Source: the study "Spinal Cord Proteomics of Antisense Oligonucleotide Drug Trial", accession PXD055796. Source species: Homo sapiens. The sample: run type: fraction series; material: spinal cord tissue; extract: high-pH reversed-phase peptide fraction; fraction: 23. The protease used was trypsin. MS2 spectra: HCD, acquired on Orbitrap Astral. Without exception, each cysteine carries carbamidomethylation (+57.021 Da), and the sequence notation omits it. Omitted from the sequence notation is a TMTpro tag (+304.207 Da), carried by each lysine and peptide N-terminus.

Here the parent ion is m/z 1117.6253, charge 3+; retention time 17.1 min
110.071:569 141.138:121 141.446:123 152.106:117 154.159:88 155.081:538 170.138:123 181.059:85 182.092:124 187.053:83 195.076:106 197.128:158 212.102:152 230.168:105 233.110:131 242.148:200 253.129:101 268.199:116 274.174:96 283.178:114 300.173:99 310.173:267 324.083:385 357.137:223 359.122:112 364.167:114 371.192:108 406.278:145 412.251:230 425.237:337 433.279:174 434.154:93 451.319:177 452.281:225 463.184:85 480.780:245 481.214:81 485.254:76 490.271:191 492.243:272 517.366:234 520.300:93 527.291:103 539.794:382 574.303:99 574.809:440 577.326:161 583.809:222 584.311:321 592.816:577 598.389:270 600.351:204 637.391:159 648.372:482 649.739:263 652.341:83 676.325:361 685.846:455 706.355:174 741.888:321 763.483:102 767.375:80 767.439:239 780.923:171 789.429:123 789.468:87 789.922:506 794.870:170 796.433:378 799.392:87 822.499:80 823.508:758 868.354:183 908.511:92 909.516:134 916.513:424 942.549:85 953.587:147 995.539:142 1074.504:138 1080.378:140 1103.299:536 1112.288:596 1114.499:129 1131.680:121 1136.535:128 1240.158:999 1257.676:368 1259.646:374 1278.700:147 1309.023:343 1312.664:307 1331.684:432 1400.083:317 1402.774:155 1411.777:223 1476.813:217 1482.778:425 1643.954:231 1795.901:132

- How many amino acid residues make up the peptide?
  The peptide has 26 residues.

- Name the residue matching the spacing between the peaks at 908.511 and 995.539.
  A difference of 87.028 is observed; it matches serine (S), residue mass 87.032.

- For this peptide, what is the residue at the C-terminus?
  K = lysine.

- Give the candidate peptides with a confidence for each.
  QSGAFLSTSEGLILQLVGDAVHPQFK, probability 99%

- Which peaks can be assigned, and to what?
  110.071	imm(H)
412.251	y4++
433.279	b1
451.319	y1
480.780	y5++
520.300	b2
577.326	b3
598.389	y2
648.372	b4
823.508	y4
908.511	b6
995.539	b7
1278.700	y21++
1312.664	b10
1482.778	b12

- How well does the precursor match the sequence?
  With a calculated m/z of 1117.6250, the error comes to +0.3 ppm.

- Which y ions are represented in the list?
  y1, y2, y4, y5 and y21.